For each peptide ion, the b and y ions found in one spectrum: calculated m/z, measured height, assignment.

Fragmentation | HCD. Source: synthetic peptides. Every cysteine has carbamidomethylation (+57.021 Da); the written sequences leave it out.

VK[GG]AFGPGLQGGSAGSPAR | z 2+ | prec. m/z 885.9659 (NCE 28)
175.119, 500 "y1" | 342.214, 1801 "b2" | 343.209, 1300 "y3" | 413.251, 2600 "b3" | 430.241, 400 "y4"
487.262, 900 "y5" | 558.299, 500 "y6" | 560.319, 2300 "b4" | 577.799, 800 "y13(2+)" | 606.310, 1100 "y14(2+)"
617.341, 1899 "b5" | 645.331, 400 "y7" | 671.349, 200 "b14(2+)" | 679.844, 600 "y15(2+)" | 702.353, 700 "y8"
714.393, 300 "b6" | 715.363, 800 "y16(2+)" | 759.374, 3501 "y9" | 771.415, 400 "b7" | 836.432, 2200 "y17(2+)"
884.499, 1200 "b8" | 887.433, 3601 "y10" | 1000.517, 1000 "y11" | 1012.557, 1000 "b9" | 1057.538, 800 "y12"
1069.579, 100 "b10" | 1154.591, 7500 "y13" | 1211.613, 10000 "y14" | 1213.632, 200 "b12" | 1284.670, 200 "b13"
1341.691, 400 "b14" | 1358.681, 6401 "y15" | 1428.723, 400 "b15" | 1429.718, 8701 "y16"

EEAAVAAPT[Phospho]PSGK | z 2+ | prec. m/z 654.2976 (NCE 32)
147.113, 1200 "y1" | 204.134, 400 "y2" | 259.092, 3701 "b2" | 330.130, 4600 "b3" | 388.219, 7998 "y4"
401.167, 3501 "b4" | 500.235, 900 "b5" | 571.272, 600 "b6" | 589.776, 1200 "y12(2+)" | 666.286, 7598 "y6"
737.323, 5200 "y7" | 808.360, 10000 "y8" | 907.428, 4199 "y9" | 978.466, 2000 "y10" | 1049.503, 1700 "y11"

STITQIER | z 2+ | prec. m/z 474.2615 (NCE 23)
175.119, 500 "y1" | 189.087, 3000 "b2" | 273.156, 100 "y4(2+)" | 302.171, 500 "b3" | 304.162, 700 "y2"
323.680, 300 "y5(2+)" | 380.222, 2900 "y6(2+)" | 403.219, 700 "b4" | 417.246, 1400 "y3" | 430.745, 400 "y7(2+)"
531.277, 200 "b5" | 545.304, 2600 "y4" | 644.361, 100 "b6" | 646.352, 10000 "y5" | 759.436, 6001 "y6"

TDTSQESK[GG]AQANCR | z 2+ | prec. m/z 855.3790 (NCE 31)
175.119, 900 "y1" | 217.082, 1400 "b2" | 318.130, 900 "b3" | 335.150, 1899 "y2" | 449.193, 3701 "y3"
520.230, 5801 "y4" | 533.220, 1400 "b5" | 648.288, 6001 "y5" | 653.302, 800 "y10(2+)" | 662.263, 1899 "b6"
696.818, 2100 "y11(2+)" | 719.325, 10000 "y6" | 747.342, 3899 "y12(2+)" | 804.855, 600 "y13(2+)" | 961.463, 4099 "y7"
991.433, 1300 "b8" | 1048.495, 8999 "y8" | 1062.470, 1100 "b9" | 1177.538, 5698 "y9" | 1190.528, 700 "b10"
1261.566, 700 "b11" | 1305.596, 1400 "y10" | 1392.628, 1500 "y11"

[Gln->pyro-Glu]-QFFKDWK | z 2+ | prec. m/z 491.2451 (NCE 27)
147.113, 1200 "y1" | 259.108, 200 "b2" | 333.192, 10000 "y2" | 362.195, 1000 "y5(2+)" | 406.176, 200 "b3"
435.729, 100 "y6(2+)" | 448.219, 1300 "y3" | 534.271, 400 "b4" | 576.314, 900 "y4" | 649.298, 9502 "b5"
723.382, 400 "y5" | 835.377, 600 "b6"

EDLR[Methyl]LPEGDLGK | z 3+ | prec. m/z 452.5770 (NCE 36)
147.113, 3401 "y1" | 204.134, 10000 "y2" | 245.077, 500 "b2" | 317.218, 7798 "y3" | 358.185, 2000 "y7(2+)"
432.245, 1300 "y4" | 489.267, 6299 "y5" | 499.785, 900 "y9(2+)" | 528.278, 1200 "b4" | 556.327, 1100 "y10(2+)"
613.841, 700 "y11(2+)" | 618.309, 3501 "y6" | 641.362, 600 "b5" | 715.362, 4500 "y7" | 738.414, 200 "b6"
1039.505, 200 "b9"

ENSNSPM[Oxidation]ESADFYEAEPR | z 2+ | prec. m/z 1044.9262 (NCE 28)
175.119, 400 "y1" | 244.093, 800 "b2" | 272.172, 7998 "y2" | 331.125, 500 "b3" | 401.214, 2400 "y3"
445.168, 200 "b4" | 472.251, 2900 "y4" | 532.200, 2400 "b5" | 601.294, 3601 "y5" | 730.804, 300 "y12(2+)"
764.357, 2800 "y6" | 776.288, 300 "b7" | 779.330, 10000 "y13(2+)" | 822.846, 2000 "y14(2+)" | 879.867, 800 "y15(2+)"
905.331, 400 "b8" | 911.426, 2800 "y7" | 923.383, 800 "y16(2+)" | 1026.453, 4099 "y8" | 1097.490, 2800 "y9"
1184.522, 3201 "y10" | 1313.564, 1801 "y11" | 1460.600, 300 "y12" | 1557.653, 4299 "y13"

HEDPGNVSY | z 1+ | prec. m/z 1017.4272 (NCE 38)
182.081, 211 "y1" | 267.109, 7368 "b2" | 382.136, 10000 "b3" | 479.188, 105 "b4" | 536.210, 842 "b5"
636.299, 1263 "y6" | 650.253, 2106 "b6" | 749.321, 632 "b7"

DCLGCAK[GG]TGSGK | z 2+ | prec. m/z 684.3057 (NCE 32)
147.113, 300 "y1" | 204.134, 800 "y2" | 276.065, 6899 "b2" | 291.166, 500 "y3" | 348.188, 1300 "y4"
389.149, 900 "b3" | 446.170, 600 "b4" | 449.235, 2700 "y5" | 461.724, 300 "y8(2+)" | 490.235, 400 "y9(2+)"
546.777, 1000 "y10(2+)" | 606.201, 300 "b5" | 626.792, 800 "y11(2+)" | 677.238, 300 "b6" | 691.373, 1500 "y6"
762.410, 2500 "y7" | 919.376, 300 "b7" | 922.441, 2400 "y8" | 979.463, 10000 "y9" | 1020.424, 300 "b8"
1092.547, 3201 "y10"

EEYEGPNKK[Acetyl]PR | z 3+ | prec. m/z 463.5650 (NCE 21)
259.092, 400 "b2" | 272.172, 200 "y2" | 391.238, 1000 "y6(2+)" | 419.748, 10000 "y7(2+)" | 484.270, 3701 "y8(2+)"
565.801, 4399 "y9(2+)" | 630.323, 200 "y10(2+)"

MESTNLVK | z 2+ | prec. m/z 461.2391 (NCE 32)
147.113, 2400 "y1" | 246.181, 1700 "y2" | 261.090, 2900 "b2" | 348.122, 400 "b3" | 359.265, 800 "y3"
473.308, 1000 "y4" | 574.356, 1200 "y5" | 661.388, 10000 "y6" | 676.297, 200 "b6" | 790.430, 5801 "y7"

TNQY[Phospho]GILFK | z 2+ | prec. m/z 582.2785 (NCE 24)
147.113, 4299 "y1" | 216.098, 8799 "b2" | 294.181, 8799 "y2" | 344.156, 2000 "b3" | 407.265, 6699 "y3"
474.733, 6201 "y7(2+)" | 520.349, 600 "y4" | 531.755, 7700 "y8(2+)" | 577.371, 5601 "y5" | 587.186, 1801 "b4"
644.208, 500 "b5" | 757.292, 1899 "b6" | 820.400, 8901 "y6" | 870.376, 2000 "b7" | 948.459, 10000 "y7"
1017.444, 1100 "b8" | 1062.502, 900 "y8"

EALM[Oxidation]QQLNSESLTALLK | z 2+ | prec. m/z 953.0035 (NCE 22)
147.113, 2090 "y1" | 201.087, 746 "b2" | 260.197, 4626 "y2" | 314.171, 1045 "b3" | 373.281, 4478 "y3"
444.318, 3135 "y4" | 461.206, 2837 "b4" | 545.366, 3879 "y5" | 589.265, 2388 "b5" | 658.450, 1343 "y6"
717.324, 3284 "b6" | 722.904, 1045 "y13(2+)" | 745.482, 3284 "y7" | 796.422, 6567 "y14(2+)" | 830.408, 3433 "b7"
852.964, 5371 "y15(2+)" | 874.524, 1791 "y8" | 888.482, 298 "y16(2+)" | 961.556, 5522 "y9" | 1031.483, 448 "b9"
1075.599, 10000 "y10" | 1160.525, 746 "b10" | 1188.683, 7017 "y11" | 1247.557, 298 "b11" | 1316.742, 4329 "y12"
1360.641, 597 "b12" | 1444.801, 3433 "y13" | 1461.689, 448 "b13" | 1532.726, 448 "b14" | 1591.836, 448 "y14"
1645.810, 597 "b15" | 1758.894, 298 "b16"